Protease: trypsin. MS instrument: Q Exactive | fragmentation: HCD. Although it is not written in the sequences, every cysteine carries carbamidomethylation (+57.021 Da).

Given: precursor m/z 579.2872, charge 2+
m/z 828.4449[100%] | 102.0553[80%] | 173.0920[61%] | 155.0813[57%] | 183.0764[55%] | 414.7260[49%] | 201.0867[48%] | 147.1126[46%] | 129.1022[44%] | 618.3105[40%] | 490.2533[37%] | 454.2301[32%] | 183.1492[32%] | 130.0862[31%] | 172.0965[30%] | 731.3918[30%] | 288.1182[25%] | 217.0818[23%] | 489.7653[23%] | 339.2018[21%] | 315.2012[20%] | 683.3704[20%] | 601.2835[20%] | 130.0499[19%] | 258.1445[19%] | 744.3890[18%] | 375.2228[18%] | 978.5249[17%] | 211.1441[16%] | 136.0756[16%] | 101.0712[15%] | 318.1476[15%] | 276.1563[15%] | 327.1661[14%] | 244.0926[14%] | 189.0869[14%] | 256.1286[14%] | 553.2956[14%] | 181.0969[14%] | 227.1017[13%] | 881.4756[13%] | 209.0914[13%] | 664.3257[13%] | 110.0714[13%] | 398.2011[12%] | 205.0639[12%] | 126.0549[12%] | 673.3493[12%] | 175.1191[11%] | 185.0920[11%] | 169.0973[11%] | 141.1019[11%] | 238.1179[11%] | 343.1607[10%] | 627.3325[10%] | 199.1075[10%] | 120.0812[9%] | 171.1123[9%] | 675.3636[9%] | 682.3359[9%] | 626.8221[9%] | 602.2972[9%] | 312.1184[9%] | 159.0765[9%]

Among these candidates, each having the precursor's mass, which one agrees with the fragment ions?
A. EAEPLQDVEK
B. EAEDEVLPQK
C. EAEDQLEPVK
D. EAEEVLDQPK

(A)
b and y ions that find a matching peak: 9 for A, 4 for B, 4 for C and 4 for D.

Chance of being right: 99%
Peak identities: imm Q = 101.0712, a1 = 102.0553, y1-H2O = 129.1022, y1-NH3 = 130.0862, y1 = 147.1126, a2 = 173.0920, b2-H2O = 183.0764, internal-PL-CO = 183.1492, internal-EP-CO = 199.1075, b2 = 201.0867, internal-EP-H2O = 209.0914, internal-PL = 211.1441, internal-EP = 227.1017, internal-QD = 244.0926, y2-H2O = 258.1445, y2 = 276.1563, b3-H2O = 312.1184, internal-PLQ = 339.2018, internal-QDV = 343.1607, y3 = 375.2228, y7++ = 414.7260, internal-PLQD = 454.2301, y4 = 490.2533, internal-PLQDV = 553.2956, y5-NH3 = 601.2835, y5 = 618.3105, internal-PLQDVE = 682.3359, y6 = 731.3918, y7 = 828.4449